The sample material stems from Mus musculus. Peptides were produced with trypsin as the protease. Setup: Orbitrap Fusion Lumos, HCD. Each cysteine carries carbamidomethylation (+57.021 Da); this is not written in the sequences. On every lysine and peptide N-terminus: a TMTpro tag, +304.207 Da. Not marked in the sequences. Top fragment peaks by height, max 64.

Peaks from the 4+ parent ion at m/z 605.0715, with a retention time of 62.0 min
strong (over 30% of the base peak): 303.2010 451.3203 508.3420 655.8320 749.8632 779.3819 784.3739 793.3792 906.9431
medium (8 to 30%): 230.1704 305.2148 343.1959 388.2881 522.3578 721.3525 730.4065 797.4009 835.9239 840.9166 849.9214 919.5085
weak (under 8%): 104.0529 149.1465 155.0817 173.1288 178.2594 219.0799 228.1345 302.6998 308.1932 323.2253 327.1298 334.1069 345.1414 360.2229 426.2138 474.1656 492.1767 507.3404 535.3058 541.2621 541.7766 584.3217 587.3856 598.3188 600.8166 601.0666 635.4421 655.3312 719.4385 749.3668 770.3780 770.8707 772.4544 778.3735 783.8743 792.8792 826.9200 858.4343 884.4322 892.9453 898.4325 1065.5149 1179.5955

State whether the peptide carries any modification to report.
No modifications to list.

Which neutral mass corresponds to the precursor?
From (m/z − 1.00728) × 4 we get 2416.257 Da.

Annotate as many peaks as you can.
{"y1": 451.32, "y2": 508.34, "y3^2": 303.20, "y4": 719.44, "y4^2": 360.22, "b2": 535.31, "b4": 797.40, "b6^2": 541.78, "b7^2": 598.32, "b8^2": 655.83, "b9^2": 721.35, "b10^2": 749.86, "b11^2": 793.38, "b12^2": 849.92, "b13^2": 906.94, "y3-H2O": 587.39, "b6-NH3": 1065.51, "b11-H2O^2": 784.37, "b12-H2O^2": 840.92, "b13-NH3^2": 898.43, "p-NH3^4": 600.82, "internal PG": 155.08, "internal LN": 228.13, "Imm-M": 104.05, "tag ion": 305.21, "p-NH3^4 isotope": 601.07}

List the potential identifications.
TEFDREIDMGSLNPGK, 99%

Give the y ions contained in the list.
y1, y2, y3 and y4.

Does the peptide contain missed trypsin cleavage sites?
Missed sites: 1, after R5.